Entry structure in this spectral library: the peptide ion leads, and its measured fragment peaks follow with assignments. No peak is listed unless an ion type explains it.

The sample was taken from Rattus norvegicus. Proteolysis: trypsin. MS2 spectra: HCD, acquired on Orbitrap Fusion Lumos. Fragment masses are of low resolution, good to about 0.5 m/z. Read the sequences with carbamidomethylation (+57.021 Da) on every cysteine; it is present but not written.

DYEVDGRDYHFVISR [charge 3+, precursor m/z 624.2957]
1113.38=6 <b9>
950.36=9 <b8>
797.12=33 <y13 2+>
732.30=12 <y12 2+>
682.73=12 <y11 2+>
621.33=32 <y5>
474.26=20 <y4>
408.21=10 <b3>
375.19=10 <y3>
279.02=26 <b2>
262.15=10 <y2>
251.11=100 <a2>
175.09=17 <y1>
136.03=21 <imm(Y)>
120.08=7 <imm(F)>
Chance of being right: 99%